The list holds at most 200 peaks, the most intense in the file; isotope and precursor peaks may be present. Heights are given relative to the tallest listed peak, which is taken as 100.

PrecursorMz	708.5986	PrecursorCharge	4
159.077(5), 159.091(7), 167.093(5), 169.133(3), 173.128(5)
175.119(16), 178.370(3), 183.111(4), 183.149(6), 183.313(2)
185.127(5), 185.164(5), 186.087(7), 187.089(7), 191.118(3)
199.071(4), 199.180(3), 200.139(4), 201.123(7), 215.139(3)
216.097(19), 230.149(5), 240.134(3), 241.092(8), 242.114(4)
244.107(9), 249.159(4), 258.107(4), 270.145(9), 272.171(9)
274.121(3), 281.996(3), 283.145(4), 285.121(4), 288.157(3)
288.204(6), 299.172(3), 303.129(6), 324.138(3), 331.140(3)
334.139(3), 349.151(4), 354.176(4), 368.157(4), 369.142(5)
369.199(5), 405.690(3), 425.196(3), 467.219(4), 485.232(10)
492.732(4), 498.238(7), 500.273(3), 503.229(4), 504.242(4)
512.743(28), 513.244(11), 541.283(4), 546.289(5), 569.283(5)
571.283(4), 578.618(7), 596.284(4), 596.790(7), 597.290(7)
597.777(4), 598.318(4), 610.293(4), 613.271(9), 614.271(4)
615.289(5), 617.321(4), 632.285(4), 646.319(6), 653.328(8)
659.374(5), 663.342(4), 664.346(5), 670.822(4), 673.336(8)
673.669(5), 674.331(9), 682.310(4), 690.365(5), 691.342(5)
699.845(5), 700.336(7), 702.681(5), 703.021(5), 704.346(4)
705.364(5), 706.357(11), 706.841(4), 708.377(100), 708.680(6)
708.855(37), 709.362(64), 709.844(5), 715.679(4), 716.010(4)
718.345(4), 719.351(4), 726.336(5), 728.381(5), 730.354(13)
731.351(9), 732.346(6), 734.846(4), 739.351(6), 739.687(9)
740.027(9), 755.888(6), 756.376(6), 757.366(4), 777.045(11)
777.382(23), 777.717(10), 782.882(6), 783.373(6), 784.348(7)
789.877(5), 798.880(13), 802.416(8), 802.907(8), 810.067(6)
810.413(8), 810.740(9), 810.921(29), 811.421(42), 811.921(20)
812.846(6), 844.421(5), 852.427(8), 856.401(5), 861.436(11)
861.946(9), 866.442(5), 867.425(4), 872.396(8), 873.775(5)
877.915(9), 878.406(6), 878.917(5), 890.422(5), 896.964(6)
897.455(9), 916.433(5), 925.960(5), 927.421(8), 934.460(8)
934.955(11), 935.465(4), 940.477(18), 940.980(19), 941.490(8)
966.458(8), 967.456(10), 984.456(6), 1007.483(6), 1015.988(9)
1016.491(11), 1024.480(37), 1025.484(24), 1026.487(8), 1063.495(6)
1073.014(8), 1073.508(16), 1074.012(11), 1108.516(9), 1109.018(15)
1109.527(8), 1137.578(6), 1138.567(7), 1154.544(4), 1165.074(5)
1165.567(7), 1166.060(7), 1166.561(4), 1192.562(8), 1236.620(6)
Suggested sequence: TNSTVLANYIEDHHVLPGSGIDEH[Carbamidomethyl]R (75%); else another sequence or form (25%)
Neutral mass: 2830.365 Da
Peaks accounted for: 175.119: y1 | 199.071: b2-NH3 | 216.097: b2 | 242.114: PGS internal | 270.145: STV-H2O internal | 285.121: b3-H2O | 288.157: STV internal | 299.172: LAN internal | 303.129: b3 | 349.151: ANY internal | 369.199: y2 | 485.232: b5-H2O | 498.238: y3 | 512.743: y9++ | 513.244: y9++ 13C | 569.283: y10++ | 598.318: b6-H2O | 613.271: y4 | 614.271: y4 13C | 702.681: b20+++ | 703.021: b20+++ 13C | 704.346: precursor-NH3++++ | 715.679: y18+++ | 716.010: y18+++ 13C | 739.351: y19+++ | 739.687: y19+++ 13C | 740.027: y19+++ 13C2 | 755.888: y13++ | 777.045: y20+++ | 777.382: y20+++ 13C | 777.717: y20+++ 13C2 | 783.373: y6 | 789.877: b14-NH3++ | 810.067: y21+++ | 877.915: y15++ | 925.960: y16-NH3++ | 927.421: y8 | 934.460: y16++ | 934.955: y16++ 13C | 935.465: y16++ 13C2 | 1007.483: y17-NH3++ | 1015.988: y17++ | 1016.491: y17++ 13C | 1024.480: y9 | 1025.484: y9 13C | 1026.487: y9 13C2 | 1073.014: y18++ | 1073.508: y18++ 13C | 1074.012: y18++ 13C2 | 1108.516: y19++ | 1109.018: y19++ 13C | 1109.527: y19++ 13C2 | 1137.578: y10 | 1165.074: y20++ | 1165.567: y20++ 13C | 1166.060: y20++ 13C2 | 1166.561: y20++ 13C3 | 1236.620: y11

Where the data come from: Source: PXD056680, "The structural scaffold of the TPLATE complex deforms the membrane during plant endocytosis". The sample comes from Arabidopsis thaliana. Cleavage enzyme: trypsin.